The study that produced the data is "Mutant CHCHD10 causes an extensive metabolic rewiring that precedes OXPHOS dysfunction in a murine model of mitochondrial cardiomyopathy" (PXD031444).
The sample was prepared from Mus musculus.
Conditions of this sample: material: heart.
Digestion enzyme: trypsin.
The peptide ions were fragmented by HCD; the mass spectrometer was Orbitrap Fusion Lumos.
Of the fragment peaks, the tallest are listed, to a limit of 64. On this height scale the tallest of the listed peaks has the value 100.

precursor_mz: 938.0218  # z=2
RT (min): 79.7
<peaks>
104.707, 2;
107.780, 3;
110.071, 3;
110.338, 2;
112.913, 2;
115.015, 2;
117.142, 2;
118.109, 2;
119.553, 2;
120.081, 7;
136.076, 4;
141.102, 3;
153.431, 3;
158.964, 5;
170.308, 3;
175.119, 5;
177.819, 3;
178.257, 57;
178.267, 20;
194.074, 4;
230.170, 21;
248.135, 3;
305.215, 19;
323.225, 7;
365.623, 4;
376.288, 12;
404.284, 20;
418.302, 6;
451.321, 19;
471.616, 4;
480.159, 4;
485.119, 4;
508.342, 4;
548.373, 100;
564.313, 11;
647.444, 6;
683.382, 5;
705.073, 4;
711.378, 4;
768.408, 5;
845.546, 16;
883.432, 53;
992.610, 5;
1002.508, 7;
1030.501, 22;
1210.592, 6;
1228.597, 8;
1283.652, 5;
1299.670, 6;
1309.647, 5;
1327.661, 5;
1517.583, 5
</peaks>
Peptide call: [TMTpro]-VC[Carbamidomethyl]FGDFPTVPK[TMTpro]
Assignment confidence: near certain, 99%
PTMs: a TMTpro tag on the N-terminus, carbamidomethylation on C2 and a TMTpro tag on K11; Calculated monoisotopic mass: 1874.0257 Da; Share of listed intensity explained: 64%; Bonds covered: 9 of 10; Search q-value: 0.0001; Protein: Zinc phosphodiesterase ELAC protein 2 (Elac2, Q80Y81); Position in protein: 748-758; Protein's organism: Mus musculus; Measured neutral mass: 1874.029 Da; Order taken from the database: P7-T8
Annotation:
120.08 imm(F)
305.22 cleaved tag
376.29 a1
404.28 b1
451.32 y1
480.16 internal-C[Carbamidomethyl]FGD
548.37 y2
564.31 b2
647.44 y3
683.38 a3
711.38 b3
768.41 b4
845.55 y5
883.43 b5
992.61 y6
1002.51 a6
1030.50 b6
1210.59 b8-H2O
1228.60 b8
1299.67 a9
1309.65 b9-H2O
1327.66 b9